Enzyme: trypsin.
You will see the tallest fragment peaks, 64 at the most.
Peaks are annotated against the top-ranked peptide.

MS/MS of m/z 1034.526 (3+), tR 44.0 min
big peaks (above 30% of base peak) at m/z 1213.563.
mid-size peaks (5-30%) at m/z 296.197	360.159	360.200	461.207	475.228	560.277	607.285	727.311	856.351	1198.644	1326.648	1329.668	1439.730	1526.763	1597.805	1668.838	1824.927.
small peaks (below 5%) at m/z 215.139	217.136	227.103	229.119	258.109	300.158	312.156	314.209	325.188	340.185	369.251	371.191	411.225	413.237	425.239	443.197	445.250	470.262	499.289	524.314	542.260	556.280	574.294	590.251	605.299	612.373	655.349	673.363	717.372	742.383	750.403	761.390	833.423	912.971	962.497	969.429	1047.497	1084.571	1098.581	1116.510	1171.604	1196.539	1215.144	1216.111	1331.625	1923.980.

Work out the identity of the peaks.
215.139,internal TL
229.119,internal DL
296.197,b3-H2O
314.209,b3
360.159,internal LMD
360.200,y3
369.251,internal LVGV
445.250,b4
461.207,internal TLMD
475.228,y4
542.260,b5-H2O
560.277,b5
590.251,y5
607.285,y10++
655.349,b6-H2O
673.363,b6
727.311,y6
742.383,b7-H2O
856.351,y7
912.971,y17++
962.497,y18++
969.429,y8
1047.497,b10-H2O
1084.571,y20++
1116.510,y9
1171.604,y22++
1196.539,y10-NH3
1213.563,y10
1326.648,y11
1439.730,y12
1526.763,y13
1597.805,y14
1668.838,y15
1824.927,y17
1923.980,y18

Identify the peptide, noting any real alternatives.
VTLMDLSSSMLVGVAASLIPFLEHDDANR
Assignment confidence: very high

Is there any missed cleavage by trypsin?
Zero missed sites.

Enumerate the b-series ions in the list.
b3, b4, b5 and b6.